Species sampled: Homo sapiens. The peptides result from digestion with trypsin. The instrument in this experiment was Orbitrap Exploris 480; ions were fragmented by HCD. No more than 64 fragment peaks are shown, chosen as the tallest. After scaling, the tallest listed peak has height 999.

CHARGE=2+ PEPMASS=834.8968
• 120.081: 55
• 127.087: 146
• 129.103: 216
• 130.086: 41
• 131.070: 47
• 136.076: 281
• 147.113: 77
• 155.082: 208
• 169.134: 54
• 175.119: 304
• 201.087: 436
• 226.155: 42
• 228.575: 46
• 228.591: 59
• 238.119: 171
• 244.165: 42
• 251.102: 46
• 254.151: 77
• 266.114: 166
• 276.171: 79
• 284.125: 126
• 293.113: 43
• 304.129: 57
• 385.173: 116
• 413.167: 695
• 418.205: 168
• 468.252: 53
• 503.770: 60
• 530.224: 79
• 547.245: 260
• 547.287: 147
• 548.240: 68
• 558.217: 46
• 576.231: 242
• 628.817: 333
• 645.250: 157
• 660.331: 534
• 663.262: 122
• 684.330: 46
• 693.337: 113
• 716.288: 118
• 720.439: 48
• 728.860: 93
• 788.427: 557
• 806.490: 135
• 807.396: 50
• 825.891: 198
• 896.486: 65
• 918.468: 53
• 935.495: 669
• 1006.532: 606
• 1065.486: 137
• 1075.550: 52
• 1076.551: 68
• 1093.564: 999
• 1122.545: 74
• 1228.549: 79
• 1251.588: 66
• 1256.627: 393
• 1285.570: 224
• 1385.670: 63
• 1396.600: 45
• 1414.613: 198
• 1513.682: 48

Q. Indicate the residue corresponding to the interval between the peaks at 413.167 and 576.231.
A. gap=163.064; residue=tyrosine (Y); residue mass=163.063

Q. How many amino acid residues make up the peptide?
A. The peptide has 14 residues.

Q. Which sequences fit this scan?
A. (-17.03)-QTAEYSAFKLENER
ID confidence: 0.99

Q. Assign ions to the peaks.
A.
120.081	Imm-F
136.076	Imm-Y
175.119	y1
201.087	int(AE)
251.102	int(YS)
266.114	b3-H2O
276.171	int(FK)
284.125	b3
293.113	int(EY)
385.173	a4
413.167	b4
418.205	y3
468.252	y7^2
503.770	y8^2
530.224	y4-NH3
547.245	y4
547.287	y9^2
558.217	b5-H2O
576.231	b5
628.817	y10^2
645.250	b6-H2O
660.331	y5
663.262	b6
684.330	y11-H2O^2
693.337	y11^2
716.288	b7-H2O
728.860	y12^2
788.427	y6
825.891	prec-H2O^2
918.468	y7-NH3
935.495	y7
1006.532	y8
1075.550	y9-H2O
1076.551	y9-H2O iso1
1093.564	y9
1122.545	b10
1251.588	b11
1256.627	y10
1385.670	y11
Apparently also in the isolation window: GPVEGYEENEEFLR (2+, m/z 834.38): b2 155.082, b3 254.151, y6 807.396, y8 1065.486, y9 1228.549, y10 1285.570, y11 1414.613, y12 1513.682